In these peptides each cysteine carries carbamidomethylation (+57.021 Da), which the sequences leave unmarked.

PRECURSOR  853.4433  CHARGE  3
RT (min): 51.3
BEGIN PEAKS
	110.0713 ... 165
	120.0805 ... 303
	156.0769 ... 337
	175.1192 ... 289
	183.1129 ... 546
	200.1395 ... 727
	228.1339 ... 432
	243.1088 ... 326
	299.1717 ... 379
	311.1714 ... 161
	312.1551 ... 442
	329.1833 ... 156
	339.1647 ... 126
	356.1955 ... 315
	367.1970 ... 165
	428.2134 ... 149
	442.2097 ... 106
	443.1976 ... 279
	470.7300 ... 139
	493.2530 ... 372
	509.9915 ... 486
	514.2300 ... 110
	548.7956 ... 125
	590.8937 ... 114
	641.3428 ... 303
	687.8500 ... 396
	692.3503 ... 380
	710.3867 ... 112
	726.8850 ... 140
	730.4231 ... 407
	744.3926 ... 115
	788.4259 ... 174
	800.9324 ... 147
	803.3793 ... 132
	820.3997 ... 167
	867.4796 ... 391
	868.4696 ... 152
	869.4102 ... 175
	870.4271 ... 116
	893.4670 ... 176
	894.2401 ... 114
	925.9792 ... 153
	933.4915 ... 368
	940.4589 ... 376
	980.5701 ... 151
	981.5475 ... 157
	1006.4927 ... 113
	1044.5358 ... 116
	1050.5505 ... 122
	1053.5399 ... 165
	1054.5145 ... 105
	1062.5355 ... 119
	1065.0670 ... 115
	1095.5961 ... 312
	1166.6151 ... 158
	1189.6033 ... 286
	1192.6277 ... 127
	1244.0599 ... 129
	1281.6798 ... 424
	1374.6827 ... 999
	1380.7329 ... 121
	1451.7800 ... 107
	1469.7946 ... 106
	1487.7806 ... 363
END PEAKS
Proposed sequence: QVTMAELNAIIGQQQLQAQHLSH
Confidence: 0.99
Alternatives: none in contention
Elemental formula: C109H180N34O35S | Error: +0.4 ppm | Bond coverage: 14 of 22 | From protein: Transducin-like enhancer protein 1 (TLE1, Q04724) | Precursor neutral mass: 2557.308 Da | Order taken from the database: Q1-V2, M4-L7, N8-A9, G12-Q13, A18-Q19
Explained peaks:
imm. H: 110.0713
y1: 156.0769
a2: 200.1395
b2: 228.1339
y2: 243.1088
int. LNA: 299.1717
b3-H2O: 311.1714
b3-NH3: 312.1551
b3: 329.1833
y3: 356.1955
int. AELN: 428.2134
b4-H2O: 442.2097
b4-NH3: 443.1976
y4: 493.2530
b5-NH3: 514.2300
y12²⁺: 687.8500
y6: 692.3503
y13²⁺: 744.3926
y14²⁺: 800.9324
y7-NH3: 803.3793
y7: 820.3997
b8-H2O: 869.4102
y16²⁺: 893.4670
y8: 933.4915
b9-H2O: 940.4589
y9-NH3: 1044.5358
b10-H2O: 1053.5399
b10-NH3: 1054.5145
b11-H2O: 1166.6151
y10: 1189.6033
y12: 1374.6827
y13: 1487.7806

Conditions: The biological material was derived from Homo sapiens. Method used for fragmentation: HCD.